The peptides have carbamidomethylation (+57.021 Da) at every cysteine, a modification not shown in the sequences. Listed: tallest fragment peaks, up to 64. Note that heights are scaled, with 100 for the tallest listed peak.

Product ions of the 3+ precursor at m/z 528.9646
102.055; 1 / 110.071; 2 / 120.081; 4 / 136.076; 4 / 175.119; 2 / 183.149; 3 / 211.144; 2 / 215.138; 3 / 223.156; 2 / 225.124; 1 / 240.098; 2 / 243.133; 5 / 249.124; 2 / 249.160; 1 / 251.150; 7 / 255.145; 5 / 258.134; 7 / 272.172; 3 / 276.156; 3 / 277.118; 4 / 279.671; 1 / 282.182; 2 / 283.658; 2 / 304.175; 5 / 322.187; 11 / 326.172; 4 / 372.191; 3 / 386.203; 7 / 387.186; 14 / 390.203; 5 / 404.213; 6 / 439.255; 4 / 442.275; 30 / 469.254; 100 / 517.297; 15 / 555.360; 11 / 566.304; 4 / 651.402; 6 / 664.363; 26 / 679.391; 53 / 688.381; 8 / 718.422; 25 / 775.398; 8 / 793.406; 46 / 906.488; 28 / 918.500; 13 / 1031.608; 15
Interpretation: HLAFPLLEFLQEK (confidence 99%)
Modified residues: none | Chemical formula: C77H117N17O19 | Monoisotopic mass: 1583.8712 Da | Mass error: +0.5 ppm | Explained intensity: 73% | Bonds covered: 10 of 12 | Protein match: Eukaryotic translation initiation factor 3 subunit E N-terminal domain-containing protein (PPAR00522_LOCUS4385, A0A7S0YBW3) | Location: 19-31 | Neutral mass: 1583.872 Da
Peak identities:
- 469.25: b4
- 679.39: b6
- 793.41: y6
- 906.49: y7
- 664.36: y5
- 517.30: y4
- 387.19: y3-NH3
- 322.19: b3
- 775.40: y6-H2O
- 251.15: b2
- 386.20: y3-H2O
- 404.21: y3
- 390.20: int LEF
- 304.18: b3-H2O
- 243.13: int LE
- 277.12: int EF
- 566.30: b5
- 120.08: imm(F)
- 183.15: int PL-CO
- 276.16: y2
- 372.19: int LEF-H2O
- 215.14: int LE-CO
- 249.12: int EF-CO
- 283.66: b5 2+
- 211.14: int PL
- 223.16: a2
- 110.07: imm(H)
- 225.12: int LE-H2O
- 102.06: imm(E)

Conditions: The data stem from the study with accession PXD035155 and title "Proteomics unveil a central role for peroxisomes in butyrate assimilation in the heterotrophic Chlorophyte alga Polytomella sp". Taxon: Polytomella sp. SAG 198.80. Conditions of this sample: strain: SAG 198.80; material: cells; medium: HBP medium with butyrate (1 gC/L); time: exponential growth phase. Enzyme used for proteolysis: trypsin. The instrument was Q Exactive HF.